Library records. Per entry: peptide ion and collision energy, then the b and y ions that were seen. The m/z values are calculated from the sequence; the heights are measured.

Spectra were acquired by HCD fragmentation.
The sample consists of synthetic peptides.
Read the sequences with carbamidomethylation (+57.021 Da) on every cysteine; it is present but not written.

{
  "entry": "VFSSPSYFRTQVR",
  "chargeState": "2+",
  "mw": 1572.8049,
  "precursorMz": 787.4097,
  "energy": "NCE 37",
  "mzs": [175.119,247.144,274.187,334.176,402.246,485.267,503.294,577.309,620.825,664.341,737.875,1071.526,1153.611,1172.573,1300.632,1327.675,1399.700],
  "intensities": [100.0,82.0,8.0,27.0,10.0,8.0,22.0,36.0,20.0,19.0,32.0,5.0,15.0,6.0,8.0,11.0,6.0],
  "ion": ["y(1)","b(2)","y(2)","b(3)","y(3)","y(7)^2","y(4)","y(9)^2","y(10)^2","y(11)^2","y(12)^2","b(9)","y(9)","b(10)","b(11)","y(11)","b(12)"]
}

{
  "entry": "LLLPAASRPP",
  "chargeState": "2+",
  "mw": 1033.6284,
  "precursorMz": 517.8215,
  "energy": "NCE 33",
  "mzs": [227.175,340.259,348.195,369.224,404.737,456.257,527.294,598.331,695.383,808.468,921.552],
  "intensities": [48.0,3.0,50.0,7.0,6.0,10.0,21.0,21.0,100.0,13.0,2.0],
  "ion": ["b(2)","b(3)","y(7)^2","y(3)","y(8)^2","y(4)","y(5)","y(6)","y(7)","y(8)","y(9)"]
}

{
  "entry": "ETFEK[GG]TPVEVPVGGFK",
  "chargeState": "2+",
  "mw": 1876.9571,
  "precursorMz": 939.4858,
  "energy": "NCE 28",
  "mzs": [147.113,231.098,294.181,351.203,378.166,408.224,507.209,507.293,604.345,686.385,703.414,749.346,750.906,824.441,850.394,874.965,931.525,1028.578,1046.515,1129.625,1175.558,1274.626,1371.763,1500.806],
  "intensities": [1.0,2.0,2.0,2.0,3.0,8.0,4.0,1.0,59.0,4.0,11.0,9.0,3.0,6.0,15.0,1.0,3.0,100.0,2.0,40.0,1.0,7.0,8.0,2.0],
  "ion": ["y(1)","b(2)","y(2)","y(3)","b(3)","y(4)","b(4)","y(5)","y(6)","y(12)^2","y(7)","b(5)","y(13)^2","y(14)^2","b(6)","y(15)^2","y(9)","y(10)","b(8)","y(11)","b(9)","b(10)","y(12)","y(13)"]
}

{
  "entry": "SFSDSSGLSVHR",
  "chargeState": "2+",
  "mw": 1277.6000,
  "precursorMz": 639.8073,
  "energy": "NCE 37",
  "mzs": [175.119,235.108,312.178,322.140,334.696,378.212,411.246,421.728,437.167,479.241,498.278,522.757,524.199,611.362,668.384,755.416,842.448,957.475,1044.507],
  "intensities": [37.0,50.0,22.0,7.0,2.0,3.0,10.0,4.0,3.0,2.0,40.0,3.0,2.0,13.0,49.0,48.0,70.0,35.0,100.0],
  "ion": ["y(1)","b(2)","y(2)","b(3)","y(6)^2","y(7)^2","y(3)","y(8)^2","b(4)","y(9)^2","y(4)","y(10)^2","b(5)","y(5)","y(6)","y(7)","y(8)","y(9)","y(10)"]
}

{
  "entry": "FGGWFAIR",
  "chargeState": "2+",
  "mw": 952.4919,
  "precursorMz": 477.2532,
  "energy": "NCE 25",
  "mzs": [175.119,205.097,262.119,288.203,346.698,359.240,375.208,448.198,506.309,595.266,666.303,692.388,749.409,779.388,806.431],
  "intensities": [11.0,47.0,19.0,9.0,3.0,33.0,2.0,13.0,100.0,4.0,2.0,23.0,76.0,1.0,96.0],
  "ion": ["y(1)","b(2)","b(3)","y(2)","y(5)^2","y(3)","y(6)^2","b(4)","y(4)","b(5)","b(6)","y(5)","y(6)","b(7)","y(7)"]
}

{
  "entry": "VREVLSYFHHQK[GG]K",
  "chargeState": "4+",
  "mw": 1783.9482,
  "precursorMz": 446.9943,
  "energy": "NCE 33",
  "mzs": [147.113,193.113,256.177,327.688,342.706,385.219,389.251,396.217,469.751,484.288,517.309,551.283,594.799,597.372,651.341,654.368,684.404,791.427,847.467,938.495,994.536],
  "intensities": [7.0,3.0,6.0,3.0,3.0,45.0,13.0,12.0,13.0,100.0,9.0,14.0,45.0,30.0,7.0,26.0,10.0,10.0,6.0,6.0,5.0],
  "ion": ["y(1)","b(3)^2","b(2)","y(4)^2","b(6)^2","b(3)","y(2)","y(5)^2","y(6)^2","b(4)","y(3)","y(7)^2","y(8)^2","b(5)","y(9)^2","y(4)","b(6)","y(5)","b(7)","y(6)","b(8)"]
}

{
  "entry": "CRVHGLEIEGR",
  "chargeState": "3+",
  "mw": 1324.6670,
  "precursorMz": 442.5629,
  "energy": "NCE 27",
  "mzs": [175.119,232.140,237.637,277.137,305.648,317.139,358.701,361.183,362.190,387.211,416.207,426.711,455.741,474.267,483.253,505.275,547.774,553.266,603.310,610.288,716.394,723.372,773.415,852.414],
  "intensities": [5.0,35.0,3.0,48.0,100.0,5.0,2.0,38.0,45.0,1.0,12.0,75.0,7.0,63.0,9.0,1.0,7.0,25.0,77.0,29.0,15.0,5.0,27.0,7.0],
  "ion": ["y(1)","y(2)","y(4)^2","b(4)^2","b(5)^2","b(2)","y(6)^2","y(3)","b(6)^2","y(7)^2","b(3)","b(7)^2","y(8)^2","y(4)","b(8)^2","y(9)^2","b(9)^2","b(4)","y(5)","b(5)","y(6)","b(6)","y(7)","b(7)"]
}

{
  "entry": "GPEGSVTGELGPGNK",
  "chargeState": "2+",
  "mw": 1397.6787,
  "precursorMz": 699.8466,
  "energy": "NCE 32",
  "mzs": [147.113,155.081,261.156,284.124,318.177,341.146,415.230,428.178,472.251,527.246,585.336,628.294,671.336,685.315,714.378,771.400,814.358,872.447,927.442,971.516,984.463,1058.548,1115.569,1244.612],
  "intensities": [4.0,52.0,7.0,50.0,4.0,11.0,57.0,9.0,71.0,6.0,36.0,2.0,11.0,1.0,9.0,55.0,3.0,100.0,2.0,42.0,2.0,28.0,58.0,25.0],
  "ion": ["y(1)","b(2)","y(2)","b(3)","y(3)","b(4)","y(4)","b(5)","y(5)","b(6)","y(6)","b(7)","y(14)^2","b(8)","y(7)","y(8)","b(9)","y(9)","b(10)","y(10)","b(11)","y(11)","y(12)","y(13)"]
}

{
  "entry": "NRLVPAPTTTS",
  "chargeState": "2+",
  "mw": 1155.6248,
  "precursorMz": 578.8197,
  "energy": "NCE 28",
  "mzs": [106.050,207.098,308.145,374.727,425.251,475.775,483.304,506.246,526.298,577.283,580.357,651.394,674.336,748.446,849.494,950.542],
  "intensities": [11.0,42.0,11.0,11.0,15.0,19.0,28.0,48.0,16.0,4.0,5.0,100.0,13.0,2.0,37.0,34.0],
  "ion": ["y(1)","y(2)","y(3)","b(7)^2","b(8)^2","b(9)^2","b(4)","y(5)","b(10)^2","y(6)","b(5)","b(6)","y(7)","b(7)","b(8)","b(9)"]
}